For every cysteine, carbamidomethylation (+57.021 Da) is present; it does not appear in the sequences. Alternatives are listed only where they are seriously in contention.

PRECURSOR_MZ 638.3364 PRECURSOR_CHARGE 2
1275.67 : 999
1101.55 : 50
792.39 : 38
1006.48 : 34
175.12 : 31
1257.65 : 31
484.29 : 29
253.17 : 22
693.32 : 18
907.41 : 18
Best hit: LRVDVAGTSSDR
Confidence: 90%
Mass error: +0.3 ppm; Explained intensity: 98%; Backbone bonds with an ion: 5 of 11; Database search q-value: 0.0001; Protein: Atlastin-like isoform X1 (LOC113501762, A0A7E5WDP5); Location: 524-535; Species: Trichoplusia ni; Precursor neutral mass: 1274.658 Da; Stretches of unproven order: L1-R2, A6-D11
Assigned peaks:
175.12  y1
693.32  y7
792.39  y8
907.41  y9
1006.48  y10
484.29  b4
1101.55  b11
253.17  b2-NH3
1275.67  prec

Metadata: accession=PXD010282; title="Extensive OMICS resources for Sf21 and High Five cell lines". The study covers Spodoptera frugiperda and Trichoplusia ni. The enzyme used for digestion was trypsin. These are deconvoluted peaks, so an ion of higher charge, the precursor included, can appear at its 1+ m/z.